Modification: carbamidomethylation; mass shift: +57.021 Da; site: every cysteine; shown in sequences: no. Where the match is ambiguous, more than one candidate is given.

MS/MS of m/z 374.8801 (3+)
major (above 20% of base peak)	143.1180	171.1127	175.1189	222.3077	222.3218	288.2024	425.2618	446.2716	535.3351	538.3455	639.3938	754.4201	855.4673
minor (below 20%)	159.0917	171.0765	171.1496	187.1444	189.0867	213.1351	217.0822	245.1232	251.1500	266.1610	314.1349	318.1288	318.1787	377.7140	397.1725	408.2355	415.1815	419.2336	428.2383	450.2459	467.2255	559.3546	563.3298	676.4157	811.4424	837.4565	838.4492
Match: GLPTDTIHIR (99%)
Calculated mass: 1121.6193 Da
Precursor mass error: -0.7 ppm
Intensity explained: 75%
Bonds covered: 8 of 9
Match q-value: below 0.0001
Precursor neutral mass: 1121.618 Da
Peak identities:
143.12 → a2
171.11 → b2
175.12 → y1
189.09 → internal TD-CO
213.14 → y3²⁺
217.08 → internal TD
251.15 → internal IH
288.20 → y2
314.13 → internal PTD
318.13 → internal TDT
318.18 → y8³⁺
377.71 → y6²⁺
408.24 → y3-NH3
415.18 → internal PTDT
419.23 → y7-H2O²⁺
425.26 → y3
428.24 → y7²⁺
467.23 → internal DTIH
538.35 → y4
639.39 → y5
754.42 → y6
837.46 → y7-H2O
838.45 → y7-NH3
855.47 → y7

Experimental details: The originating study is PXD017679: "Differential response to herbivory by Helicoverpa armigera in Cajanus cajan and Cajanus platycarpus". Taxonomy: Cajanus cajan. Recorded for this sample: material: leaf. Digestion: trypsin. The spectra were recorded on Q Exactive HF.